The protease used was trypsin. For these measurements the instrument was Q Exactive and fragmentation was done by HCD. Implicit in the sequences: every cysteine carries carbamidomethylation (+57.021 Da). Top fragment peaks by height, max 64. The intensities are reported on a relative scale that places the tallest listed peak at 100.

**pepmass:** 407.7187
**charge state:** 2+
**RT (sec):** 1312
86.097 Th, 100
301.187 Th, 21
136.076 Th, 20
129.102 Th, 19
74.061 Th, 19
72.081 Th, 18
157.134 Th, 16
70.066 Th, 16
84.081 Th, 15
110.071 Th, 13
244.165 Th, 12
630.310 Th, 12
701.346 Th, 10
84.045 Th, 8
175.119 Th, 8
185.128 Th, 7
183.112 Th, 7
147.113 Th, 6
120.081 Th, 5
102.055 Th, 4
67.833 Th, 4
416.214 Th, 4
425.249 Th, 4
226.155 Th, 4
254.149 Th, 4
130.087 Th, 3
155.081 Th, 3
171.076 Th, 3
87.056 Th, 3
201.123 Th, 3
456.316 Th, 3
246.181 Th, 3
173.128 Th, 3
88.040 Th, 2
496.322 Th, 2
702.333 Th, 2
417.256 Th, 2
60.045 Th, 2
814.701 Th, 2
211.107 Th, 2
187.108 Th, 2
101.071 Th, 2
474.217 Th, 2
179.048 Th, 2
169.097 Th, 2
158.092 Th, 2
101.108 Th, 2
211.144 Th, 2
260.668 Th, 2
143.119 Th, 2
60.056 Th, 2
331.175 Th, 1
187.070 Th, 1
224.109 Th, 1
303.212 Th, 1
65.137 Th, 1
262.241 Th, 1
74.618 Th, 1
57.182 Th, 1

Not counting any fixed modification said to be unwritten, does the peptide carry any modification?
Nope.

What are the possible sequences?
LADVDGPK
Match probability: 99%

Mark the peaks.
86.097 = immonium L/I, 301.187 = y3, 129.102 = y1-H2O, 72.081 = immonium V, 157.134 = a2, 70.066 = immonium P, 84.081 = immonium K-NH3, 244.165 = y2, 630.310 = y6, 701.346 = y7, 185.128 = b2, 147.113 = y1, 416.214 = y4, 226.155 = y2-H2O, 130.087 = y1-NH3, 155.081 = internal GP, 88.040 = immonium D, 101.108 = immonium K, 187.070 = internal AD

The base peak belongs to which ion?
The ion immonium L/I gives the peak at m/z 86.097; it corresponds to the immonium ion of leucine or isoleucine.